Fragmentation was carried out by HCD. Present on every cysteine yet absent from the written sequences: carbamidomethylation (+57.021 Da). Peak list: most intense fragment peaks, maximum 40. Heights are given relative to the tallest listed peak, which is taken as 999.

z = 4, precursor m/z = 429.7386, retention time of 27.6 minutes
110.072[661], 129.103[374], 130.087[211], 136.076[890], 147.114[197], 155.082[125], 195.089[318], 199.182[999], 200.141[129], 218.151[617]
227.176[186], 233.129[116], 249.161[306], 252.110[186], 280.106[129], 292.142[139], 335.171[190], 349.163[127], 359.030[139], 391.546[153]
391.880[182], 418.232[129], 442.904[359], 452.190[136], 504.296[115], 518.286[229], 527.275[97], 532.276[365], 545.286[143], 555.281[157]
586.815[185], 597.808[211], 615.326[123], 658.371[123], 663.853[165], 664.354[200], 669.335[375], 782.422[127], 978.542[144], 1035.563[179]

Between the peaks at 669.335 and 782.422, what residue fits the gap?
gap=113.087; residue=leucine or isoleucine (L/I); residue mass=113.084

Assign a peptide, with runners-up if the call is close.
{"IIYPGHGPVIHNAEAK": 0.99}

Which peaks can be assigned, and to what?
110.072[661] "Imm-H", 129.103[374] "y1-H2O", 130.087[211] "y1-NH3", 136.076[890] "Imm-Y", 147.114[197] "y1", 155.082[125] "PG internal", 195.089[318] "GH internal", 199.182[999] "a2", 200.141[129] "y2-H2O", 218.151[617] "y2"
227.176[186] "b2", 233.129[116] "unknown", 249.161[306] "unknown", 252.110[186] "HN internal", 280.106[129] "unknown", 292.142[139] "PGH internal", 335.171[190] "y6++", 349.163[127] "PGHG internal", 359.030[139] "unknown", 391.546[153] "y11+++"
391.880[182] "y11+++ M+1", 418.232[129] "y4", 442.904[359] "y13+++", 452.190[136] "HNAE internal", 504.296[115] "unknown", 518.286[229] "y10++", 527.275[97] "unknown", 532.276[365] "y5", 545.286[143] "PGHGPV internal", 555.281[157] "unknown"
586.815[185] "y11++", 597.808[211] "unknown", 615.326[123] "y12++", 658.371[123] "unknown", 663.853[165] "y13++", 664.354[200] "y13++ M+1", 669.335[375] "y6", 782.422[127] "y7", 978.542[144] "y9", 1035.563[179] "y10"

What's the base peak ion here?
m/z 199.182, ion a2, the first 2 residues (II), charge 1+, minus CO.

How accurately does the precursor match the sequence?
The m/z calculates to 429.7361, so the error is +5.7 ppm.